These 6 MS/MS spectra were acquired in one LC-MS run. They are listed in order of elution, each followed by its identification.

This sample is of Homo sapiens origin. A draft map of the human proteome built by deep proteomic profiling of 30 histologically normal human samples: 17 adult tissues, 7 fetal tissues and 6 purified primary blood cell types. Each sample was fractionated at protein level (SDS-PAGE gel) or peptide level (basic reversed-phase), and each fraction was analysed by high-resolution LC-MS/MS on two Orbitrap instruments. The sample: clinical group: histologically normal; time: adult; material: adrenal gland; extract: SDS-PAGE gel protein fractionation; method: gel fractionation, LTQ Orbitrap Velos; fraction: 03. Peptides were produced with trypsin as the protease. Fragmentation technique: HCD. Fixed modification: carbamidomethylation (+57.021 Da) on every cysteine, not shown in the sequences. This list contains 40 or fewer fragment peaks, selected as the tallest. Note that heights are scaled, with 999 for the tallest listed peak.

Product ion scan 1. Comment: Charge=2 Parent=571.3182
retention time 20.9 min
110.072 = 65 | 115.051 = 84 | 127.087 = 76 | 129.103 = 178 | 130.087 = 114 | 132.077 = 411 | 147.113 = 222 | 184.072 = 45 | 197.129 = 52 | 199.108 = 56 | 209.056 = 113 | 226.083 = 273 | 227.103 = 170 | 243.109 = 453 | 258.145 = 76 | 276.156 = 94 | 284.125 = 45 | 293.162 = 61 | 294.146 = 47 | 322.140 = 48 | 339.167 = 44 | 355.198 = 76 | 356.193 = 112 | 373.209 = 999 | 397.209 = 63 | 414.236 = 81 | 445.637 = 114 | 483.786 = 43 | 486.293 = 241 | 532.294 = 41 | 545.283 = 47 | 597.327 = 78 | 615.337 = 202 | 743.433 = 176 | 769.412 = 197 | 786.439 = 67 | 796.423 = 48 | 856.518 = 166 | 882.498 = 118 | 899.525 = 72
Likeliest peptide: NQLK[Carbamyl]ELPEK, probability 90%; or [Carbamyl]-NQLKELPEK, probability 10%
These differ only in where the modification sits.
Precursor error: +7.0 ppm; Matched intensity: 66%; Organism: Homo sapiens
Marked peaks (top candidate): 373.21 (y(3)), 243.11 (b(2)), 226.08 (b(2)-NH3), 486.29 (y(4)), 147.11 (y(1)), 615.34 (y(5)), 129.10 (y(1)-H2O), 227.10 (internal PE), 882.50 (y(7)-NH3), 130.09 (y(1)-NH3), 356.19 (b(3)), 276.16 (y(2)), 414.24 (internal LK[Carbamyl]E), 597.33 (y(5)-H2O), 258.15 (y(2)-H2O), 355.20 (y(3)-H2O), 899.53 (y(7)), 786.44 (y(6)), 199.11 (internal PE-CO), 339.17 (b(3)-NH3)

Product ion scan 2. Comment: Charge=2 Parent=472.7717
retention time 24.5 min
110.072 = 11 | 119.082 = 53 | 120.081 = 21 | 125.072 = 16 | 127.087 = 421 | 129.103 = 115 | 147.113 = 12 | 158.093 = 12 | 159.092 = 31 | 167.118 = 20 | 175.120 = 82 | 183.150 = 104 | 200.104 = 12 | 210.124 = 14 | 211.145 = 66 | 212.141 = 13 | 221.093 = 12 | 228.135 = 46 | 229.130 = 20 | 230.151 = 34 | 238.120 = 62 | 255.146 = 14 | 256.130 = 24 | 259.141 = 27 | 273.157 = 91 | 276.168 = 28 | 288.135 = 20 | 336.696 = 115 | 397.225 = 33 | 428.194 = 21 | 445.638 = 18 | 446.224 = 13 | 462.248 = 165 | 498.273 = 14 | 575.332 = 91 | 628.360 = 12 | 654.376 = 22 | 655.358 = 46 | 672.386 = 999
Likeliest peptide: [Carbamyl]-TKPIWTR, probability 99%
Precursor error: +5.2 ppm; Matched intensity: 68%
Marked peaks: 672.39 (y(5)), 462.25 (y(3)), 336.70 (y(5)²⁺), 183.15 (internal PI-CO), 273.16 (b(2)), 575.33 (y(4)), 175.12 (y(1)), 211.15 (internal PI), 655.36 (y(5)-NH3), 397.23 (internal PIW), 159.09 (immonium W), 276.17 (y(2)), 259.14 (y(2)-NH3), 256.13 (b(2)-NH3), 654.38 (y(5)-H2O), 288.14 (internal WT), 255.15 (b(2)-H2O), 498.27 (internal PIWT), 158.09 (y(1)-NH3)

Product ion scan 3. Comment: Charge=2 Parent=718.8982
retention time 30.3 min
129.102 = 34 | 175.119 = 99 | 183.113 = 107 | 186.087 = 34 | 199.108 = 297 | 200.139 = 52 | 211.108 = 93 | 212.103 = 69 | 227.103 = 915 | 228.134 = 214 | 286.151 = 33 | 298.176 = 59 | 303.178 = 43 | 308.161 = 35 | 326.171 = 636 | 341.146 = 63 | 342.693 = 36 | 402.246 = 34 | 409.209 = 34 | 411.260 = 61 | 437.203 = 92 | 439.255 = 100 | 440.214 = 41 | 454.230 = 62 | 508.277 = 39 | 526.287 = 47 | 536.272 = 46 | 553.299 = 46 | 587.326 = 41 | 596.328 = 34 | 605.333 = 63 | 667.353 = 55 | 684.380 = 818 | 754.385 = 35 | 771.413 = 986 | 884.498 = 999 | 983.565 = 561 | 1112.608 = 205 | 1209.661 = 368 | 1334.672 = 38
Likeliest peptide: LNPEVLSPNAVQR, probability 99%
Precursor error: +2.4 ppm; Matched intensity: 96%; Organism: Homo sapiens
Marked peaks: 884.50 (y(8)), 771.41 (y(7)), 227.10 (internal PE), 684.38 (y(6)), 326.17 (internal PEV), 983.57 (y(9)), 1209.66 (y(11)), 199.11 (internal PE-CO), 228.13 (b(2)), 1112.61 (y(10)), 439.26 (internal PEVL), 175.12 (y(1)), 211.11 (b(2)-NH3), 437.20 (b(4)-NH3), 212.10 (internal NP), 341.15 (internal NPE), 605.33 (y(11)²⁺), 454.23 (b(4)), 298.18 (internal LSP), 667.35 (y(6)-NH3), 200.14 (a(2)), 526.29 (internal PEVLS), 553.30 (b(5)), 536.27 (b(5)-NH3), 303.18 (y(2)), 440.21 (internal NPEV), 587.33 (y(5)), 342.69 (y(6)²⁺), 308.16 (b(3)-NH3), 754.39 (y(7)-NH3), 402.25 (y(3)), 186.09 (internal NA), 596.33 (y(11)-H2O²⁺), 286.15 (y(2)-NH3)

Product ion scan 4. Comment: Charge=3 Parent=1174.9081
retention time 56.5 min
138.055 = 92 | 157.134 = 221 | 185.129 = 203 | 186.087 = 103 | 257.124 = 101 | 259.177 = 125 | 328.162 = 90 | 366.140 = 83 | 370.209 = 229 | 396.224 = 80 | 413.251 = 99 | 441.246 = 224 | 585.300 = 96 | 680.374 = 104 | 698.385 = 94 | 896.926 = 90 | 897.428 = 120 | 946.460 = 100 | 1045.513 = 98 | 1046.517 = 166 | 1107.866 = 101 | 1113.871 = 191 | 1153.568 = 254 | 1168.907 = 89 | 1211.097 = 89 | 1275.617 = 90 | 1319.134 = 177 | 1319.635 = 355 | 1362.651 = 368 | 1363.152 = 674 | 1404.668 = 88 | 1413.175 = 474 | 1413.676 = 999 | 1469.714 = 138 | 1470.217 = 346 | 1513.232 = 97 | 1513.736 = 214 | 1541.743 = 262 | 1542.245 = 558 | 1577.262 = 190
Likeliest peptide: AIGQAGSLTSSEDTLTVVTADHSHVFTFGGYTPR, probability 90%
Precursor error: -1.1 ppm; Matched intensity: 88%; Organism: Homo sapiens
Marked peaks: 1413.68 (b(15)-H2O), 1363.15 (y(25)²⁺ M+1), 1542.25 (y(29)²⁺ M+1), 1413.18 (y(26)²⁺), 1362.65 (y(25)²⁺), 1319.64 (y(24)²⁺ M+1), 1470.22 (y(27)²⁺ M+1), 1541.74 (y(29)²⁺), 370.21 (b(4)), 441.25 (b(5)), 157.13 (a(2)), 1513.74 (y(28)²⁺ M+1), 185.13 (b(2)), 1577.26 (y(30)²⁺), 1319.13 (y(24)²⁺), 1046.52 (y(19)²⁺), 1469.71 (y(27)²⁺), 897.43 (y(16)²⁺ M+1), 680.37 (b(8)-H2O), 186.09 (internal GQ), 257.12 (internal GQA), 946.46 (y(17)²⁺), 413.25 (a(5)), 1045.51 (y(9)), 1513.23 (y(28)²⁺), 585.30 (b(7)), 698.39 (b(8)), 1275.62 (y(23)²⁺), 896.93 (y(16)²⁺), 1211.10 (y(22)²⁺), 1168.91 (precursor-H2O³⁺), 1404.67 (y(26)-NH3²⁺)

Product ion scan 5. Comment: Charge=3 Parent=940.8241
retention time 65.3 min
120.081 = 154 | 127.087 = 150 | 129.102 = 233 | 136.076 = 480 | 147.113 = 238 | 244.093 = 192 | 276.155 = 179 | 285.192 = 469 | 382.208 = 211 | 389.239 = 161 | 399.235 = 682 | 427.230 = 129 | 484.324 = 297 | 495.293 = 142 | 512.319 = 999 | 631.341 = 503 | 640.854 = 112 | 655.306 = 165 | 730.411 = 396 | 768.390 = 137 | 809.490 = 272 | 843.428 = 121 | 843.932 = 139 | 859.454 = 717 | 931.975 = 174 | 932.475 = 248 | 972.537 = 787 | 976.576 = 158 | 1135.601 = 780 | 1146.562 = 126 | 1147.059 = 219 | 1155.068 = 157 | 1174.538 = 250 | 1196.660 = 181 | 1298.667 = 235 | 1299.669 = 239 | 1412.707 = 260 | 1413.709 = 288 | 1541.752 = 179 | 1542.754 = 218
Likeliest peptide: [Carbamyl]-LKNIPTVNENLENYYLEVNQLEK, probability 98%
Precursor error: +5.8 ppm; Matched intensity: 86%; Organism: Homo sapiens
Marked peaks: 512.32 (b(4)), 972.54 (y(8)), 1135.60 (y(9)), 859.45 (y(7)), 399.24 (b(3)), 631.34 (y(5)), 136.08 (immonium Y), 285.19 (b(2)), 730.41 (y(6)), 484.32 (a(4)), 1413.71 (y(11) M+1), 809.49 (b(7)), 1412.71 (y(11)), 1299.67 (y(10) M+1), 147.11 (y(1)), 1298.67 (y(10)), 129.10 (a(1)), 1147.06 (y(19)-NH3²⁺ M+1), 1542.75 (y(12) M+1), 382.21 (b(3)-NH3), 244.09 (internal NE), 276.16 (y(2)), 1541.75 (y(12)), 655.31 (internal PTVNEN), 389.24 (y(3)), 1155.07 (y(19)²⁺), 495.29 (b(4)-NH3), 843.93 (b(14)²⁺ M+1), 1146.56 (y(19)-NH3²⁺), 843.43 (b(14)²⁺)

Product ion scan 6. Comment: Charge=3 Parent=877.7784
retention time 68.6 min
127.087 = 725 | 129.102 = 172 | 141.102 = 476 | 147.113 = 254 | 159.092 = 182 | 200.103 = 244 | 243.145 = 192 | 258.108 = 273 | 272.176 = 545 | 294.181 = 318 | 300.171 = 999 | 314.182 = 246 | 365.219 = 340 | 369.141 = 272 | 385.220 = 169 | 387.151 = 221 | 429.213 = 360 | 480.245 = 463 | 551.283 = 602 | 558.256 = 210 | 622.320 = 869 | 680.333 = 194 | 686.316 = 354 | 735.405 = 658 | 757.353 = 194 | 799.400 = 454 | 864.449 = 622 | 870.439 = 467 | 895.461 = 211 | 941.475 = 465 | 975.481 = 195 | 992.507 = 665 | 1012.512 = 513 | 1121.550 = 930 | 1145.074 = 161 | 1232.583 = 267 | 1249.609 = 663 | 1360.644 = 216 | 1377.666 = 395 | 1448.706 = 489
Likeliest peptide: LWEEQLAAAK[Carbamyl]AQQEQELAADAFK, probability 99%
Precursor error: +6.0 ppm; Matched intensity: 89%; Organism: Homo sapiens
Marked peaks: 300.17 (b(2)), 1121.55 (y(10)), 622.32 (y(6)), 992.51 (y(9)), 1249.61 (y(11)), 735.41 (y(7)), 864.45 (y(8)), 551.28 (y(5)), 272.18 (a(2)), 1012.51 (b(9)), 1448.71 (y(13)), 870.44 (b(7)), 941.48 (b(8)), 480.25 (y(4)), 799.40 (b(6)), 1377.67 (y(12)), 429.21 (b(3)), 686.32 (b(5)), 365.22 (y(3)), 294.18 (y(2)), 258.11 (internal EQ), 369.14 (internal EEQ-H2O), 1232.58 (y(11)-NH3), 147.11 (y(1)), 314.18 (internal AAK[Carbamyl]), 200.10 (internal AQ), 387.15 (internal EEQ), 1360.64 (y(12)-NH3), 558.26 (b(4)), 975.48 (y(9)-NH3), 680.33 (y(12)-H2O²⁺), 243.15 (internal AK[Carbamyl]), 159.09 (immonium W), 129.10 (y(1)-H2O), 385.22 (internal AAAK[Carbamyl])